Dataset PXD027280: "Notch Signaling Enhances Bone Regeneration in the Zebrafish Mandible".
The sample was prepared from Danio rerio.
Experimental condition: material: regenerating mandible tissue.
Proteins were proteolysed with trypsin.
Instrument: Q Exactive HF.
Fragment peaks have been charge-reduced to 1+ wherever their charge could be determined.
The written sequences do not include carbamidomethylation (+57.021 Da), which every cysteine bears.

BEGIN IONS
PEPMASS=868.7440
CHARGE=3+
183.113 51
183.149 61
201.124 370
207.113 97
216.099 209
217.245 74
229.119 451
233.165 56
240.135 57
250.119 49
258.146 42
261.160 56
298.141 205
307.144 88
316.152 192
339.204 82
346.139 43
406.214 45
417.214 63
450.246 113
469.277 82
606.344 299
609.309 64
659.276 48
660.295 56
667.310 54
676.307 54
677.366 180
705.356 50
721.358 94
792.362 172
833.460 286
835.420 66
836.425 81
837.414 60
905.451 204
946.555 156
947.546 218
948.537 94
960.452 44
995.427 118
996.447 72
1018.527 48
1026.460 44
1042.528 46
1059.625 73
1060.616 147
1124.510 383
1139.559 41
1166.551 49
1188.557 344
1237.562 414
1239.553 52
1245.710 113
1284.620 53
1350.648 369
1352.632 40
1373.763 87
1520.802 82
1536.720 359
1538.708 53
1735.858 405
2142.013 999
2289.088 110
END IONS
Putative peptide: VESFPIEEHWIIECNDGVFQR
Estimated probability: 99%
Chemical formula: C117H170N30O36S | Calculated mass: 2603.2115 Da | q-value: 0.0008 | Source protein: Guanidinoacetate N-methyltransferase (gamt, Q71N41) | Taxon: Danio rerio | Order not fixed by the main ion series: V1-E2, P5-H9, I12-E13, G17-V18, F19-R21
Labelled peaks:
* 450.246 = y3
* 606.344 = y5
* 721.358 = y6
* 835.420 = y7
* 995.427 = y8
* 1237.562 = y10
* 1350.648 = y11
* 1536.720 = y12
* 2142.013 = y17
* 2289.088 = y18
* 1188.557 = y19 2+
* 229.119 = b2
* 316.152 = b3
* 667.310 = y11-NH3 2+
* 298.141 = b3-H2O
* 201.124 = a2
* 792.362 = internal-PIEEHW